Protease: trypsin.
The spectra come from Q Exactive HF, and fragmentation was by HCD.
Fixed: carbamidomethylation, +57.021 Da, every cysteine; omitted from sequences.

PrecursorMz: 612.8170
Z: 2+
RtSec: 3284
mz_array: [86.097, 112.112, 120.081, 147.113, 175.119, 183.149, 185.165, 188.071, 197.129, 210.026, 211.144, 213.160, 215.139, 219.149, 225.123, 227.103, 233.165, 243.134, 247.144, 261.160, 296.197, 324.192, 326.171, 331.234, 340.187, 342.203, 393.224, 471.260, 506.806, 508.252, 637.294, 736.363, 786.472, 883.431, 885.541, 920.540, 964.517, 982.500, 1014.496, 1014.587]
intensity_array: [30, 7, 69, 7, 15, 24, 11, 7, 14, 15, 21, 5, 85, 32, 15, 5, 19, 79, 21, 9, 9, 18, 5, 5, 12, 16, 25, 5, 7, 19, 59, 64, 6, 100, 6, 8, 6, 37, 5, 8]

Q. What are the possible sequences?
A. ELVFVEDFAR
P(correct): 0.99

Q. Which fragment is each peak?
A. y1 = 175.12 | y3 = 393.22 | y4 = 508.25 | y5 = 637.29 | y6 = 736.36 | y7 = 883.43 | y8 = 982.50 | b2 = 243.13 | b3 = 342.20 | b2-18 = 225.12 | b3-18 = 324.19 | b4-18 = 471.26 | a2 = 215.14 | int LV-28 = 185.17 | int LV = 213.16 | int VF-28 = 219.15 | int VF = 247.14 | imm(L/I) = 86.10 | imm(F) = 120.08

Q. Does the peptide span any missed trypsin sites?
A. No, none.

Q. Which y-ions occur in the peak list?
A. y1, y3, y4, y5, y6, y7 and y8.

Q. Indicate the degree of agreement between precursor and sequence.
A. Taking 612.8166 as the calculated m/z, the error equals +0.7 ppm.